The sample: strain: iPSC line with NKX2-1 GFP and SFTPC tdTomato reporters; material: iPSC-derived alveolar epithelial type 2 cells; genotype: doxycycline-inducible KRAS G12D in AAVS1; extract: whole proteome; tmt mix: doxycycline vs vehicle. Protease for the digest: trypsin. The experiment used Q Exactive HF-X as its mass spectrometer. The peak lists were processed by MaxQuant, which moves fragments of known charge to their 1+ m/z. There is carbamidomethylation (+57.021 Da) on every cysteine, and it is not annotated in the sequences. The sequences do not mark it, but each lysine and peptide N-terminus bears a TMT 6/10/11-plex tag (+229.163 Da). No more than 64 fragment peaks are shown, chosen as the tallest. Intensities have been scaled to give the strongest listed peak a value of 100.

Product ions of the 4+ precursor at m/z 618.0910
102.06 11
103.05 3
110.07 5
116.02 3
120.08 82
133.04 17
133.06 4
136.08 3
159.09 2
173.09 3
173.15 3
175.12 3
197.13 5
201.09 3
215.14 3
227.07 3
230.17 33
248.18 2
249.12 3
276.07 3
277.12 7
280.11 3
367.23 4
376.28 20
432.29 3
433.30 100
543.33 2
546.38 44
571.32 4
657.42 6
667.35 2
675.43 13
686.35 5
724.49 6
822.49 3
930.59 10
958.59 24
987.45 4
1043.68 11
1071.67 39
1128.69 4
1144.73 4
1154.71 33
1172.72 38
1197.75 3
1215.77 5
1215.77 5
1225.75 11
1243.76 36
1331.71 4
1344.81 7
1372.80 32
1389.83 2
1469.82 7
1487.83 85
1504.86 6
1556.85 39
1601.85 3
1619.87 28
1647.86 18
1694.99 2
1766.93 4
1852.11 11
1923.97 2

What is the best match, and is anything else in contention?
HKSFLTAEDCFELGK (prob. 0.99)

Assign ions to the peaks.
y1 (376.28), y2 (433.30), y3 (546.38), y4 (675.43), y5 (822.49), b1 (367.23), b2 (724.49), b4 (958.59), b5 (1071.67), b6 (1172.72), b7 (1243.76), b8 (1372.80), b9 (1487.83), b10 (1647.86), b12 (1923.97), y4-H2O (657.42), b6-H2O (1154.71), b7-H2O (1225.75), b9-H2O (1469.82), a4 (930.59), a5 (1043.68), a6 (1144.73), a7 (1215.77), a8 (1344.81), a10 (1619.87), internal TA (173.09), internal LT-H2O (197.13), internal AE (201.09), internal LT (215.14), internal FE-CO (249.12), internal DC (276.07), internal FE (277.12), Imm-E (102.06), Imm-H (110.07), Imm-F (120.08), Imm-C(cam) (133.04), tag ion (230.17)

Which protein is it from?
Prolyl 4-hydroxylase subunit alpha-1 (P4HA1, P13674), residues 158 to 172.

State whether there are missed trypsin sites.
1: after K2.